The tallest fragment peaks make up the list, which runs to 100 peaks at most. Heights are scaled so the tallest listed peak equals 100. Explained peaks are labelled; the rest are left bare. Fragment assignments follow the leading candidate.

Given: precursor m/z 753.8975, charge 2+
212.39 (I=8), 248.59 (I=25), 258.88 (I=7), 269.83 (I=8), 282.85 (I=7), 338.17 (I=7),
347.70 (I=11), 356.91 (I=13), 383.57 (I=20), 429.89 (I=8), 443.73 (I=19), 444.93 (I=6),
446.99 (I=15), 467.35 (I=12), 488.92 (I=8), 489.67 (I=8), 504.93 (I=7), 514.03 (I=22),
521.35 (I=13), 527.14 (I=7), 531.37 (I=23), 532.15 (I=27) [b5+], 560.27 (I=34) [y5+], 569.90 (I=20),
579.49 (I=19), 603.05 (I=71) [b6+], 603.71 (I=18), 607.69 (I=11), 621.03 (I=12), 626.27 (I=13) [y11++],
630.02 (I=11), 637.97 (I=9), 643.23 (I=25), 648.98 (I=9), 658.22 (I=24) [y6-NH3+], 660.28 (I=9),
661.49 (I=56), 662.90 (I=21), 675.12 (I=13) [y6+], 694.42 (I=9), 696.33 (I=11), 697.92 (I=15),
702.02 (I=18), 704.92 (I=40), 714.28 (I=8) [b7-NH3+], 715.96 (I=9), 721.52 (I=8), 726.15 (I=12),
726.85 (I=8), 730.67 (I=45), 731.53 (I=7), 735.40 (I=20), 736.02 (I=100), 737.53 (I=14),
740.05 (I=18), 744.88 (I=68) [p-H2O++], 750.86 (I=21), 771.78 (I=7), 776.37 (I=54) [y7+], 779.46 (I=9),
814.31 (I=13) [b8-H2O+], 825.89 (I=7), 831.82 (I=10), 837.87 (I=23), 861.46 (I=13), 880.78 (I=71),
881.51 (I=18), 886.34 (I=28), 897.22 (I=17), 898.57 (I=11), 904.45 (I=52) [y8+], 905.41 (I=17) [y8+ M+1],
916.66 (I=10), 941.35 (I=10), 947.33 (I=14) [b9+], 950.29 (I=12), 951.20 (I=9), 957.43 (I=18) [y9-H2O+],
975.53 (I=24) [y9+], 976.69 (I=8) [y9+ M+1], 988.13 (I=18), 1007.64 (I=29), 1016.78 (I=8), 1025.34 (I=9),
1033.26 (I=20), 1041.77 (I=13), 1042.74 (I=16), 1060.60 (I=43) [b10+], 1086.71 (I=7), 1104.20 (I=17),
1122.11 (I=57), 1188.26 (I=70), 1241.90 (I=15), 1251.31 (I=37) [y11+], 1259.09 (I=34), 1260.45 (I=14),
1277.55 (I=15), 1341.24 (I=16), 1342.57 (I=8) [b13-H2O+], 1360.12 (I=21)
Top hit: ALAEFAQTDLQATK (99%)
Molecular formula: C66H107N17O23; Monoisotopic mass: 1505.7726 Da; Bond coverage: 7 of 13; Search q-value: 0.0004; Organism: Trichococcus patagoniensis; Measured neutral mass: 1505.780 Da; Order not fixed by the main ion series: A1-A3, E4-F5, Q11-K14

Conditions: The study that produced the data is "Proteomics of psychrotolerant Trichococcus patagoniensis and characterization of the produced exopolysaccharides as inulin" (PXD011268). Sample origin: Trichococcus patagoniensis. Sample conditions: strain: DSM 18806T; material: cells; treatment: growth at 30 °C; extract: French press lysate, in-gel tryptic digest; fraction: gel slice b. For digestion, trypsin was used. How were the spectra acquired? On LTQ Orbitrap, using CID. Low-resolution MS/MS; allow 0.5 m/z on fragment masses.